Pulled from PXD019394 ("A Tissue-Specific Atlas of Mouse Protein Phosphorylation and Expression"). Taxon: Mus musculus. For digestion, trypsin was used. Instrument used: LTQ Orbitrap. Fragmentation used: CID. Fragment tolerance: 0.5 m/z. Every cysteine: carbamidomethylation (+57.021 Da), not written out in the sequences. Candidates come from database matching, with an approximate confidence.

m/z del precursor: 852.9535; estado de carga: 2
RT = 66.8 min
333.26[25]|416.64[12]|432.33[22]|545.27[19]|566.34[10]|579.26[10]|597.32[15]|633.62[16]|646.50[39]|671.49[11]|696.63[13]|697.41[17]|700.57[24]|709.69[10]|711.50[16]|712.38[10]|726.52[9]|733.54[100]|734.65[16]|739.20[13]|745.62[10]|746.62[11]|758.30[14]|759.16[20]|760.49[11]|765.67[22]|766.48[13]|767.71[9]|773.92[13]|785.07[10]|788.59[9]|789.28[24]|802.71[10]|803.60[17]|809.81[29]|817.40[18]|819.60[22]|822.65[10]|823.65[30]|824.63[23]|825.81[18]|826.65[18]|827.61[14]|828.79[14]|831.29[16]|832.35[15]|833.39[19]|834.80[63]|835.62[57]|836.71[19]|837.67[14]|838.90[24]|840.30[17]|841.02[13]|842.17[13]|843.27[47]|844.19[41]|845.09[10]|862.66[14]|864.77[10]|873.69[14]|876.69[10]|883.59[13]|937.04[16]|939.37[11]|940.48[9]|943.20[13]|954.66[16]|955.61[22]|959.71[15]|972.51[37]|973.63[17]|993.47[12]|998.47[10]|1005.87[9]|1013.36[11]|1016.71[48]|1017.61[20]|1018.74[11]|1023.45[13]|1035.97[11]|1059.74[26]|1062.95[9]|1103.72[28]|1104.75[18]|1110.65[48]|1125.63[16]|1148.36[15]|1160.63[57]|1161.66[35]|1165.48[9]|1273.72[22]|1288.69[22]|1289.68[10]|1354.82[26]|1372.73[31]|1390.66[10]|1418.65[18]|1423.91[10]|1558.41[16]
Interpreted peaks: y3 +GEK = 333.26; y4 +V = 432.33; y6 +TL = 646.50; y7 +S = 733.54; y9 +LL = 959.71; y10 +G = 1016.71; y11 +S = 1103.72; y13 +QG = 1288.69; y14^2 +E = 709.69; y15^2 +V = 759.16; y16^2 +S = 802.71; b10 = 972.51; b11 +S = 1059.74; b13 +TL = 1273.72; b14 +V = 1372.73; b7-18 = 671.49; b10-17 = 955.61; b14-18 = 1354.82; b5 or y5 = 545.27; y12 or b12 = 1160.63; y7 M+1 = 734.65; b10 M+1 = 973.63; y10 M+1 = 1017.61; y11 M+1 = 1104.75; y13 M+1 = 1289.68
Shortlist: {"TSVEQGSGLLSTLVGEK": "almost certain, 99%"}
Mods: none
Error: -1.0 ppm
Bond coverage: 11 of 16
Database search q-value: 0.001
Protein match: WD repeat and FYVE domain-containing protein 3 (Wdfy3, Q6VNB8)
Position in protein: 2658-2674
Cleavage: one end was not made by the enzyme